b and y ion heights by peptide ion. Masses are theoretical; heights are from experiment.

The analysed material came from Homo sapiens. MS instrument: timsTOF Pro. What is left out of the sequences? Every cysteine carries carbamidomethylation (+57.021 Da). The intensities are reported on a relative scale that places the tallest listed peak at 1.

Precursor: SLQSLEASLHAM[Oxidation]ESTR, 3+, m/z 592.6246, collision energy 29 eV
peak_mz=201.123; rel=0.424; label=b2+
peak_mz=329.182; rel=0.333; label=b3+
peak_mz=363.199; rel=0.344; label=y3+
peak_mz=416.214; rel=0.151; label=b4+
peak_mz=424.190; rel=0.263; label=y7++
peak_mz=480.732; rel=0.389; label=y8++
peak_mz=492.241; rel=0.167; label=y4+
peak_mz=524.248; rel=0.364; label=y9++
peak_mz=529.298; rel=0.106; label=b5+
peak_mz=559.767; rel=0.293; label=y10++
peak_mz=624.288; rel=0.707; label=y11++
peak_mz=639.277; rel=0.202; label=y5+
peak_mz=658.341; rel=0.106; label=b6+
peak_mz=680.830; rel=1.000; label=y12++
peak_mz=707.338; rel=0.167; label=b13++
peak_mz=710.314; rel=0.611; label=y6+
peak_mz=724.346; rel=0.399; label=y13++
peak_mz=729.378; rel=0.232; label=b7+
peak_mz=788.375; rel=0.374; label=y14++
peak_mz=844.917; rel=0.111; label=y15++
peak_mz=847.373; rel=0.217; label=y7+
peak_mz=960.457; rel=0.111; label=y8+
peak_mz=1047.489; rel=0.177; label=y9+
peak_mz=1118.526; rel=0.061; label=y10+
peak_mz=1447.685; rel=0.151; label=y13+

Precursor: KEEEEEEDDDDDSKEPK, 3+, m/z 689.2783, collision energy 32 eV
peak_mz=244.166; rel=0.348; label=y2+
peak_mz=258.145; rel=0.298; label=b2+
peak_mz=294.671; rel=0.834; label=y5++
peak_mz=352.185; rel=0.464; label=y6++
peak_mz=373.208; rel=0.326; label=y3+
peak_mz=387.187; rel=0.464; label=b3+
peak_mz=409.698; rel=0.807; label=y7++
peak_mz=452.183; rel=0.867; label=b7++
peak_mz=467.212; rel=0.768; label=y8++
peak_mz=501.303; rel=0.282; label=y4+
peak_mz=516.230; rel=0.304; label=b4+
peak_mz=524.725; rel=0.635; label=y9++
peak_mz=582.239; rel=0.453; label=y10++
peak_mz=588.335; rel=0.116; label=y5+
peak_mz=624.723; rel=0.398; label=b10++
peak_mz=645.273; rel=0.448; label=b5+
peak_mz=646.760; rel=0.348; label=y11++
peak_mz=703.362; rel=0.569; label=y6+
peak_mz=711.281; rel=0.542; label=y12++
peak_mz=739.750; rel=0.265; label=b12++
peak_mz=774.315; rel=0.735; label=b6+
peak_mz=775.802; rel=0.387; label=y13++
peak_mz=818.389; rel=0.232; label=y7+
peak_mz=847.313; rel=0.122; label=b14++
peak_mz=903.358; rel=1.000; label=b7+
peak_mz=904.845; rel=0.381; label=y15++
peak_mz=911.835; rel=0.403; label=b15++
peak_mz=933.416; rel=0.326; label=y8+
peak_mz=960.361; rel=0.182; label=b16++
peak_mz=969.366; rel=0.387; label=y16++
peak_mz=1018.385; rel=0.182; label=b8+
peak_mz=1048.443; rel=0.271; label=y9+
peak_mz=1133.412; rel=0.354; label=b9+
peak_mz=1163.470; rel=0.066; label=y10+
peak_mz=1292.512; rel=0.271; label=y11+
peak_mz=1363.466; rel=0.387; label=b11+
peak_mz=1478.493; rel=0.199; label=b12+
peak_mz=1565.525; rel=0.343; label=b13+

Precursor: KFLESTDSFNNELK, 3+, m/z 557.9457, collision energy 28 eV
peak_mz=260.197; rel=0.377; label=y2+
peak_mz=276.171; rel=0.707; label=b2+
peak_mz=382.701; rel=0.323; label=y6++
peak_mz=389.239; rel=0.204; label=y3+
peak_mz=389.255; rel=0.299; label=b3+
peak_mz=454.722; rel=0.479; label=b8++
peak_mz=503.282; rel=0.419; label=y4+
peak_mz=518.297; rel=0.449; label=b4+
peak_mz=528.256; rel=0.126; label=b9++
peak_mz=577.770; rel=0.515; label=y10++
peak_mz=585.277; rel=0.383; label=b10++
peak_mz=605.329; rel=0.329; label=b5+
peak_mz=617.325; rel=1.000; label=y5+
peak_mz=706.377; rel=0.407; label=b6+
peak_mz=764.394; rel=0.736; label=y6+
peak_mz=821.404; rel=0.623; label=b7+
peak_mz=851.426; rel=0.060; label=y7+
peak_mz=908.436; rel=0.270; label=b8+
peak_mz=966.453; rel=0.144; label=y8+
peak_mz=1055.504; rel=0.228; label=b9+
peak_mz=1154.532; rel=0.270; label=y10+

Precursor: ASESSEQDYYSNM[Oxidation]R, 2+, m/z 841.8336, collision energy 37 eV
peak_mz=288.119; rel=0.374; label=b3+
peak_mz=375.151; rel=0.610; label=b4+
peak_mz=436.197; rel=0.731; label=y3+
peak_mz=462.183; rel=0.226; label=b5+
peak_mz=523.229; rel=1.000; label=y4+
peak_mz=591.226; rel=0.142; label=b6+
peak_mz=686.293; rel=0.553; label=y5+
peak_mz=719.284; rel=0.174; label=b7+
peak_mz=834.311; rel=0.416; label=b8+
peak_mz=849.356; rel=0.284; label=y6+
peak_mz=964.383; rel=0.368; label=y7+
peak_mz=997.375; rel=0.469; label=b9+
peak_mz=1092.442; rel=0.121; label=y8+
peak_mz=1160.438; rel=0.142; label=b10+
peak_mz=1221.484; rel=0.263; label=y9+
peak_mz=1247.470; rel=0.211; label=b11+
peak_mz=1308.516; rel=0.332; label=y10+
peak_mz=1361.513; rel=0.179; label=b12+
peak_mz=1395.548; rel=0.153; label=y11+

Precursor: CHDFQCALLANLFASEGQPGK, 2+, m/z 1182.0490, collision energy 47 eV
peak_mz=298.097; rel=1.000; label=b2+
peak_mz=301.187; rel=0.841; label=y3+
peak_mz=413.124; rel=0.727; label=b3+
peak_mz=429.246; rel=0.148; label=y4+
peak_mz=486.267; rel=0.523; label=y5+
peak_mz=560.192; rel=0.386; label=b4+
peak_mz=615.310; rel=0.125; label=y6+
peak_mz=688.251; rel=0.602; label=b5+
peak_mz=702.342; rel=0.523; label=y7+
peak_mz=773.379; rel=0.261; label=y8+
peak_mz=848.281; rel=0.500; label=b6+
peak_mz=1032.403; rel=0.330; label=b8+
peak_mz=1216.524; rel=0.568; label=b10+
peak_mz=1218.611; rel=0.273; label=y12+
peak_mz=1330.567; rel=0.114; label=b11+